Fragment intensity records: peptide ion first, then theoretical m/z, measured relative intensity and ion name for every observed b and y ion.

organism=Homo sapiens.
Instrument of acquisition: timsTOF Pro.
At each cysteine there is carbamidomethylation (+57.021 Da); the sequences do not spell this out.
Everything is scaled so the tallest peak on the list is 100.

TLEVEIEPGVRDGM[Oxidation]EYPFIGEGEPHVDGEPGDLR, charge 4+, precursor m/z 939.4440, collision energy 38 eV
| 215.139 | 55 | = b2
| 288.203 | 63 | = y2
| 344.182 | 56 | = b3
| 372.188 | 47 | = y7^2
| 443.250 | 47 | = b4
| 479.235 | 57 | = y9^2
| 557.304 | 26 | = y5
| 572.293 | 38 | = b5
| 685.377 | 65 | = b6
| 743.368 | 56 | = y7
| 753.845 | 92 | = y14^2
| 814.419 | 50 | = b7
| 836.398 | 62 | = b15^2
| 858.395 | 100 | = y8
| 957.464 | 17 | = y9
| 960.958 | 69 | = y18^2
| 1042.490 | 24 | = y19^2
| 1191.575 | 73 | = y11
| 1320.618 | 35 | = y12

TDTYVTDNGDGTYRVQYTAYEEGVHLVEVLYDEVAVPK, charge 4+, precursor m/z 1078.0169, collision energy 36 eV
| 244.166 | 100 | = y2
| 318.130 | 83 | = b3
| 343.234 | 47 | = y3
| 414.271 | 49 | = y4
| 481.193 | 63 | = b4
| 513.340 | 55 | = y5
| 580.261 | 80 | = b5
| 642.382 | 64 | = y6
| 1025.953 | 73 | = b18^2
| 1033.556 | 70 | = y9
| 1082.427 | 31 | = b10
| 1094.562 | 96 | = y19^2
| 1139.449 | 38 | = b11
| 1180.605 | 30 | = y21^2

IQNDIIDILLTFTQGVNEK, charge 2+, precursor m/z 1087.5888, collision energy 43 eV
| 390.198 | 56 | = y3
| 471.220 | 100 | = b4
| 489.267 | 59 | = y4
| 546.288 | 100 | = y5
| 584.304 | 60 | = b5
| 674.347 | 70 | = y6
| 697.388 | 92 | = b6
| 775.394 | 98 | = y7
| 812.415 | 49 | = b7
| 922.463 | 36 | = y8
| 925.499 | 67 | = b8
| 1023.511 | 97 | = y9
| 1038.583 | 20 | = b9
| 1136.595 | 52 | = y10
| 1249.679 | 46 | = y11
| 1477.790 | 87 | = y13

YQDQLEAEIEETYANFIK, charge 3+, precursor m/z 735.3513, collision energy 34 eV
| 260.197 | 94 | = y2
| 378.208 | 100 | = y6^2
| 407.156 | 82 | = b3
| 407.265 | 44 | = y3
| 521.308 | 62 | = y4
| 557.774 | 96 | = y9^2
| 592.345 | 48 | = y5
| 648.299 | 84 | = b5
| 755.409 | 78 | = y6
| 777.341 | 10 | = b6
| 848.378 | 10 | = b7
| 856.456 | 53 | = y7
| 977.421 | 72 | = b8
| 985.499 | 81 | = y8
| 1090.505 | 59 | = b9
| 1114.542 | 40 | = y9